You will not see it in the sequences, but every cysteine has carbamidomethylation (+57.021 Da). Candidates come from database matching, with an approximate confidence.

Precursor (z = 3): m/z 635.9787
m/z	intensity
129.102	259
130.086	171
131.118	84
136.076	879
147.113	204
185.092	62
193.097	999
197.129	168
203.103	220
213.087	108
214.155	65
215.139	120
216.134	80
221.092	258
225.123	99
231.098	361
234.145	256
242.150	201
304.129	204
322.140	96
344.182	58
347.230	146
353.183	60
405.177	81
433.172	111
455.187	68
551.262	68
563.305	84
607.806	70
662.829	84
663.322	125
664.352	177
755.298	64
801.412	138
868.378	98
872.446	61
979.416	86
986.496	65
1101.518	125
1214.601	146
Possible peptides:
1. GYTEIQLDNAHTTDLSK | 99%
Modifications: none
Chemical formula: C81H128N22O31
Calculated monoisotopic mass: 1904.9116 Da
Explained intensity: 86%
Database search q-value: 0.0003
Protein: Lipoprotein, putative (TDE_0015, Q73RS0)
Residues: 252-268
Neutral mass: 1904.914 Da
Order not fixed by the main ion series: G1-Y2, E4-Q6, T13-D14
Fragment ions:
y1-H2O: 129.102
y1-NH3: 130.086
Y immonium: 136.076
y1: 147.113
TT-H2O internal: 185.092
a2: 193.097
TT internal: 203.103
TE-H2O internal: 213.087
IQ-CO internal: 214.155
y2-H2O: 216.134
b2: 221.092
TE internal: 231.098
y2: 234.145
IQ internal: 242.150
b3-H2O: 304.129
b3: 322.140
TEI internal: 344.182
y3: 347.230
b4-H2O: 433.172
HTTD internal: 455.187
y10^2: 551.262
y5: 563.305
y11^2: 607.806
y12-H2O^2: 662.829
y6: 664.352
y7: 801.412
y8: 872.446
y9: 986.496
y10: 1101.518
y11: 1214.601

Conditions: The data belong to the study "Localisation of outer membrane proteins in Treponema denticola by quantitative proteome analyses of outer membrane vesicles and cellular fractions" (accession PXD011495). Biological source: Treponema denticola ATCC 35405. Conditions of this sample: strain: ATCC 35405. The proteins had been digested by trypsin. Recorded with HCD fragmentation (instrument: Q Exactive).